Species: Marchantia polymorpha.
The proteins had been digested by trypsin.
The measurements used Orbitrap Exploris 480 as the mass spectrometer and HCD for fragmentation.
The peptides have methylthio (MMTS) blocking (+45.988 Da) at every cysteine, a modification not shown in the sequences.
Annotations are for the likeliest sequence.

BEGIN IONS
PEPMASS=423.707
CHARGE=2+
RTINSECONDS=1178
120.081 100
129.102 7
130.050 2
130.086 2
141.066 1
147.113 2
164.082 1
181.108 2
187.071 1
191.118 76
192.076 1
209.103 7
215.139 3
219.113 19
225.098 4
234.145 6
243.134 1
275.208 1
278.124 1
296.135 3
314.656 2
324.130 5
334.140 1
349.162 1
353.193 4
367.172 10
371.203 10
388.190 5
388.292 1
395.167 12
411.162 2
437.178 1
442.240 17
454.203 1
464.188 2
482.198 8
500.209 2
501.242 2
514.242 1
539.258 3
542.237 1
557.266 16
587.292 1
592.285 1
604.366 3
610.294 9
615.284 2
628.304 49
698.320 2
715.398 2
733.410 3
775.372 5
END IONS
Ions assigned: y1 +K at 147.113, y2 +S at 234.145, y3 +H at 371.203, y4 +A at 442.240, y5 +D at 557.266, y6 +A at 628.304, y6^2 at 314.656, y7 +F at 775.372, y7^2 at 388.190, b2 +AF at 219.113, y1-H2O at 129.102, y1-NH3 at 130.086, y3-H2O at 353.193, y5-H2O at 539.258, y6-H2O at 610.294, a2 at 191.118, internal AH-CO at 181.108, internal AD at 187.071, internal AH at 209.103, internal HS at 225.098, internal AHS-H2O at 278.124, internal AHS at 296.135, internal DAH at 324.130, internal FAD at 334.140, internal ADAH at 395.167, internal DAHS at 411.162, imm F at 120.081
Leading candidate: AFADAHSK (confidence 0.99)
Elemental formula: C37H55N11O12; Intensity explained: 86%; Backbone bonds with an ion: 7 of 7; Neutral mass: 845.399 Da; Specificity: one end was not made by the enzyme; Order not fixed by the main ion series: none